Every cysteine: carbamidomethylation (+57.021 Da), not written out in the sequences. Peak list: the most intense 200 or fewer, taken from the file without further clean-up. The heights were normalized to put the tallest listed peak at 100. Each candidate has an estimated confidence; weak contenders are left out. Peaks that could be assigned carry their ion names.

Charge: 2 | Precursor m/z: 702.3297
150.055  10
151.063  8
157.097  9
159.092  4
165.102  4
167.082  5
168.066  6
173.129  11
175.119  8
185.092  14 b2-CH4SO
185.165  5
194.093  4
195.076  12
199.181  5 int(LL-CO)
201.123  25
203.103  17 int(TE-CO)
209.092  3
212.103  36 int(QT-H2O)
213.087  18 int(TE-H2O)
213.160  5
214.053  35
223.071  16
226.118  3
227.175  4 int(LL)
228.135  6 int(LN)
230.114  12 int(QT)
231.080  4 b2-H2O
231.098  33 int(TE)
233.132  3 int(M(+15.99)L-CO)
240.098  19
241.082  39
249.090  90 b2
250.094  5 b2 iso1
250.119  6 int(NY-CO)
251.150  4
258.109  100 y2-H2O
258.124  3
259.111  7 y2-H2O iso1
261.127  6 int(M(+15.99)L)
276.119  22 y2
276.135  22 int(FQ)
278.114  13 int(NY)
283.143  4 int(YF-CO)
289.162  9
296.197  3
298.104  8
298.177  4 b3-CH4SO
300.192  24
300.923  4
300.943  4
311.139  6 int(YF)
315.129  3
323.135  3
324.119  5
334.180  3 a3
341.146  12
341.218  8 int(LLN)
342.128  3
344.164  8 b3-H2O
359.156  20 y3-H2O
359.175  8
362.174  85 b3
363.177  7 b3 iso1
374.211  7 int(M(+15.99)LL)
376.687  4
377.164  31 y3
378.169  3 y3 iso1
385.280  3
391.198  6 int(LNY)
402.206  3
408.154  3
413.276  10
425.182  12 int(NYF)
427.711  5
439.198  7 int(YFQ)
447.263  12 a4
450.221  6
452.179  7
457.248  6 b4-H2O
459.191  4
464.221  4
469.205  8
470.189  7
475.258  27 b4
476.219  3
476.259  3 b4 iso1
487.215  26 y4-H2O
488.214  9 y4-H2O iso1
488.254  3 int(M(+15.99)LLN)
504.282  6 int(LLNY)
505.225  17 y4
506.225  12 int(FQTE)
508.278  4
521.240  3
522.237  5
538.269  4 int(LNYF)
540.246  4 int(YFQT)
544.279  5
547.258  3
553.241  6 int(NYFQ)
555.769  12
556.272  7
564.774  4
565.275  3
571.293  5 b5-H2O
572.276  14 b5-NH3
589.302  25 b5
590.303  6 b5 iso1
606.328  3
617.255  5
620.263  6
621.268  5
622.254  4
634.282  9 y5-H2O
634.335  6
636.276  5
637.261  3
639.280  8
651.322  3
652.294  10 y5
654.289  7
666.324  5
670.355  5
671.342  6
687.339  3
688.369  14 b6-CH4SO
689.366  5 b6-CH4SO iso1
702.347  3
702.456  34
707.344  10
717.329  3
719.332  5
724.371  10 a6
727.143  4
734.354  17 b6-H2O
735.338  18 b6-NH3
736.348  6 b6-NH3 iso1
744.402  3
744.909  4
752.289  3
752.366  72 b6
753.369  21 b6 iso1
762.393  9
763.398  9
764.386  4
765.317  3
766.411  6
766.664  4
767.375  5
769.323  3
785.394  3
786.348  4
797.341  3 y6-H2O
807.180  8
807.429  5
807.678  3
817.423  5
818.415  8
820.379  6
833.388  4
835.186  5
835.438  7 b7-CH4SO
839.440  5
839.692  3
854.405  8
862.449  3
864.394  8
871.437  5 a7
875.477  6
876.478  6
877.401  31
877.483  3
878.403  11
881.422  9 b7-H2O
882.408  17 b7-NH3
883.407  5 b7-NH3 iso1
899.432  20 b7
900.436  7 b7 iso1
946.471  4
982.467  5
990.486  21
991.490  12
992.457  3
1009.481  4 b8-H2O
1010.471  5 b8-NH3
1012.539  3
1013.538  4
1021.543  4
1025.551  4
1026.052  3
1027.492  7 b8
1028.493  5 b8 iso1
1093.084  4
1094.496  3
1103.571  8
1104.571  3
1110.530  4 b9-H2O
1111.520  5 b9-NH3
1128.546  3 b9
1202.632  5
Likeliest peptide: TM(+15.99)LLNYFQTEQ
Conf.: 99%
Could also be: n/a
Modifications: oxidation on M2; Formula: C62H94N14O21S; Error: +0.7 ppm; Intensity explained: 57%; Backbone bonds with an ion: 8 of 10; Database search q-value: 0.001; Neutral mass: 1402.645 Da

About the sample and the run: Conditions of this sample: organism: Botrytis cinerea; strain: B05.10; material: mycelium; genotype: wild type; medium: YEPD; extract: anti-lactyllysine enriched tryptic peptides. The peptides come from proteins digested with trypsin. The peptide ions were fragmented by HCD; the mass spectrometer was Q Exactive HF.